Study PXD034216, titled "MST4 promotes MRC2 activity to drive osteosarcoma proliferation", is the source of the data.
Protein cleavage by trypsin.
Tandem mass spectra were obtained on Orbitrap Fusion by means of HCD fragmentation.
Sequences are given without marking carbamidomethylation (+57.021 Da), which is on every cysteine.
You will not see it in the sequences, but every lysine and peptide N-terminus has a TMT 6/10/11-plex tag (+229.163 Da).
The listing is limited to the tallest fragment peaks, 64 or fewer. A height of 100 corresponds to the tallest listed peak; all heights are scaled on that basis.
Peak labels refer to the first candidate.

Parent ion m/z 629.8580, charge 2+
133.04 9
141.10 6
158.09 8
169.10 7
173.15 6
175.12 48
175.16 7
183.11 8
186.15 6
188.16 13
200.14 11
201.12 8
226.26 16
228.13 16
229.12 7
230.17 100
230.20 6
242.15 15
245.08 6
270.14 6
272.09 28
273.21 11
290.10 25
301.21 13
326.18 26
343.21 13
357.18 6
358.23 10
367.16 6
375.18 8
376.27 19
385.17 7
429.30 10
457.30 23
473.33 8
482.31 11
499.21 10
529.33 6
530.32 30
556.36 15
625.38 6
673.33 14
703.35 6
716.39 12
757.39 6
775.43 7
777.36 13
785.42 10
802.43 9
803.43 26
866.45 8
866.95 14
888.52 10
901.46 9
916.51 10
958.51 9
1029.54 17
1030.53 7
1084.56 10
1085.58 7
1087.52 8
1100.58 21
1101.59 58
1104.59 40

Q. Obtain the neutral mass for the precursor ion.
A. Multiplying (m/z − 1.00728) by 2 gives a neutral mass of 1257.701 Da.

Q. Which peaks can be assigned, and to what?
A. {"imm C(cam)": 133.04, "y1-17": 158.09, "y1": 175.12, "intact tag": 230.17, "a1": 273.21, "b1": 301.21, "y3-17": 326.18, "y3": 343.21, "b2": 358.23, "a3": 429.30, "b3": 457.30, "b4": 556.36, "y6": 703.35, "b5": 716.39, "a6": 775.43, "b6-18": 785.42, "y7": 802.43, "b6": 803.43, "b7": 916.51, "y9": 958.51}

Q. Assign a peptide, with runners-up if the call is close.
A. {"AGVVCSLPAR": "99%"}